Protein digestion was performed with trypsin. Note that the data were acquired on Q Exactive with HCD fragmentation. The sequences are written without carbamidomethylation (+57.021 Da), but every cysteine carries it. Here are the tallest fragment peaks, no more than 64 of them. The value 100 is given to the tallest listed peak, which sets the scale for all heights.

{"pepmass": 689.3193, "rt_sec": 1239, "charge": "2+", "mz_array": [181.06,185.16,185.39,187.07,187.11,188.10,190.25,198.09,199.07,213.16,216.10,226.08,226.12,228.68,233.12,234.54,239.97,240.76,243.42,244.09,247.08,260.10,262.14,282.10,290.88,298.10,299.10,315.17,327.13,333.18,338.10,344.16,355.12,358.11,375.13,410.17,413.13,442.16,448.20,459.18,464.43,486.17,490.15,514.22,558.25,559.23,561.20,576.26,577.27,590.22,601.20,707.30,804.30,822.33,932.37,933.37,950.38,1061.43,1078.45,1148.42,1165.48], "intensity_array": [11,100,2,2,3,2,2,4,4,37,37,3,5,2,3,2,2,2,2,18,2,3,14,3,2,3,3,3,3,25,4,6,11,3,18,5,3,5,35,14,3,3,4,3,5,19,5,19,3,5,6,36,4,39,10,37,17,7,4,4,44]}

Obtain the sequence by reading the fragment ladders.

For the precursor at m/z 689.3193 in charge state 2+, the neutral mass is 1376.624 Da.

y series, C-terminal end first, starting from the mass of water plus a proton (19.018):
y2 262.14: +243.12 = maybe D + K, or R + S; order not shown
y3 333.18: +71.04 = A
y4 448.20: +115.02 = D
y5 576.26: +128.06 = Q
y6 707.30: +131.04 = M
y7 822.33: +115.03 = D
y8 950.38: +128.05 = Q
y9 1078.45: +128.07 = Q
y10 1165.48: +87.03 = S
From: last y ion; to: whole peptide (MH+); difference: 212.15 = maybe L/I + V; order not shown

Result: [212.15]SQQDMQDA[243.12], incomplete where a mass is shown.

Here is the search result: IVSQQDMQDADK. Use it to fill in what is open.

212.15 Da is IV, whose residues add up to 212.152.
243.12 Da is DK, whose residues add up to 243.122.
Peptide mass: 1376.624 Da (calculated).

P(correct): 0.99
Peak identities: 185.16 a(2) | 1165.48 y(10) | 822.33 y(7) | 933.37 y(8)-NH3 | 216.10 int SQ | 213.16 b(2) | 707.30 y(6) | 448.20 y(4) | 333.18 y(3) | 559.23 y(5)-NH3 | 576.26 y(5) | 244.09 int QD | 375.13 int QDM | 950.38 y(8) | 459.18 int SQQD | 262.14 y(2) | 932.37 y(8)-H2O | 1061.43 y(9)-NH3 | 344.16 int SQQ | 558.25 y(5)-H2O | 1078.45 y(9) | 198.09 int SQ-H2O | 315.17 y(3)-H2O | 187.11 int VS | 260.10 int MQ | 247.08 int DM | 188.10 int SQ-CO | 187.07 int DA